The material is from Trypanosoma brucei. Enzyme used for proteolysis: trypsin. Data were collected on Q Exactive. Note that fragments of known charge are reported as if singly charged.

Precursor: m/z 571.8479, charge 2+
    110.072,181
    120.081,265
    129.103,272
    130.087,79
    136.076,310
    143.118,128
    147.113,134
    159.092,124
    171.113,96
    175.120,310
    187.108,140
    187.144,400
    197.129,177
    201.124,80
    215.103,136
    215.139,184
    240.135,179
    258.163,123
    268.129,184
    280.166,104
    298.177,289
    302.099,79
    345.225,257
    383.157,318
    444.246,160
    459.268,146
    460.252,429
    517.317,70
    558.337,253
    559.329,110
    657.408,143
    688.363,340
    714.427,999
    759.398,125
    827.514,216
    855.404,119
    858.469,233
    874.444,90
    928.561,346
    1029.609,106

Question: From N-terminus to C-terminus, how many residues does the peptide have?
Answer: Number of residues: 11.

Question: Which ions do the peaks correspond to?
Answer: 143.118 is internal-IG-CO | 171.113 is internal-IG | 175.120 is y1 | 187.144 is a2 | 197.129 is b2-H2O | 215.139 is b2 | 298.177 is b3-H2O | 459.268 is y4 | 558.337 is y5 | 657.408 is y6 | 714.427 is y7 | 827.514 is y8 | 928.561 is y9 | 1029.609 is y10

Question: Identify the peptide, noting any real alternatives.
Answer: ITTIGVVGNLR
Match confidence: 99%

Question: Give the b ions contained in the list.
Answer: b2.